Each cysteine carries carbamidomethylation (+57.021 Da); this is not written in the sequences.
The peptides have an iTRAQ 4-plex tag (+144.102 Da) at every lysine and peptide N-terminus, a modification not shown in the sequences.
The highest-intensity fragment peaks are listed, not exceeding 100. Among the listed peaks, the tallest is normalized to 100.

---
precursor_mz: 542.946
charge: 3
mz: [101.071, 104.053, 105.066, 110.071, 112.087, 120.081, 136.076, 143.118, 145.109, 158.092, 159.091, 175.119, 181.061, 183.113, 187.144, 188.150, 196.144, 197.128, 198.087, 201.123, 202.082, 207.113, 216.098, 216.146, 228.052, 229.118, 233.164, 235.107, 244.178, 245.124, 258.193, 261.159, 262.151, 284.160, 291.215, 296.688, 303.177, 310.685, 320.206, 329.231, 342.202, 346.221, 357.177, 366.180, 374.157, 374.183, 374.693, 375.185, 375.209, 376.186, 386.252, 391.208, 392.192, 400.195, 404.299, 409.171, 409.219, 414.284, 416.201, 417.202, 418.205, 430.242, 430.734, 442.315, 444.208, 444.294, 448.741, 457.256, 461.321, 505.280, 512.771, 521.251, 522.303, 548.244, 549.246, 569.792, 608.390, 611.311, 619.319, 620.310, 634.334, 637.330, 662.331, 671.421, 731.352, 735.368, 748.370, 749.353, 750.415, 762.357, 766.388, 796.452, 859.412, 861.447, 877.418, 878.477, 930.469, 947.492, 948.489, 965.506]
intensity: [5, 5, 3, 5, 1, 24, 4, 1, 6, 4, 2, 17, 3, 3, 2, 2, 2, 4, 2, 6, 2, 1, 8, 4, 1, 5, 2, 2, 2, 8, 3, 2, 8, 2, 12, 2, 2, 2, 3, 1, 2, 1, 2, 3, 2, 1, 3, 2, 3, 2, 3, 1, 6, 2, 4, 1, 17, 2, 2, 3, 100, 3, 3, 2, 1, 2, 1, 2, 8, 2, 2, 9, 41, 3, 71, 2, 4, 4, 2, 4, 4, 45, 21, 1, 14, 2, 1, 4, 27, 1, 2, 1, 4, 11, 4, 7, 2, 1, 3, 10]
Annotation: 175.119 y(1) +R | 262.151 y(2) +S | 409.219 y(3) +F | 522.303 y(4) +L | 637.330 y(5) +D | 750.415 y(6) +L | 878.477 y(7) +Q | 965.506 y(8) +S | 216.146 b(1) +A | 303.177 b(2) +S | 418.205 b(3) +D | 549.246 b(4) +M | 662.331 b(5) +L | 877.418 b(7) +SQ | 158.092 y(1)-NH3 | 245.124 y(2)-NH3 | 391.208 y(3)-H2O | 392.192 y(3)-NH3 | 505.280 y(4)-NH3 | 619.319 y(5)-H2O | 861.447 y(7)-NH3 | 430.734 y(7)-H2O^2 | 947.492 y(8)-H2O | 400.195 b(3)-H2O | 731.352 b(6)-H2O | 859.412 b(7)-H2O | 188.150 a(1) | 521.251 a(4) | 634.334 a(5) | 183.113 int. LS-H2O | 198.087 int. SQ-H2O | 201.123 int. LS | 207.113 int. FS-CO | 216.098 int. SQ | 229.118 int. LD | 233.164 int. LF-CO | 235.107 int. FS | 261.159 int. LF | 342.202 int. LDL | 357.177 int. QLD | 376.186 int. DLF | 444.208 int. SQLD | 101.071 immonium Q | 104.053 immonium M | 112.087 immonium R-NH3 | 120.081 immonium F | 145.109 cleaved tag
Proposed sequence: ASDMLSQLDLFSR - near certain, 99%
Mods: only the fixed ones
Matched intensity: 79%
Bonds covered: 12 of 12
Measured neutral mass: 1625.816 Da
Order taken from the database: none

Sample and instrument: Organism(s): Mus musculus. Recorded for this sample: material: sperm; itraq mix: Cmtm4 knockout and wild type. Digestion of the proteins employed trypsin. Mass spectrometer used: Q Exactive.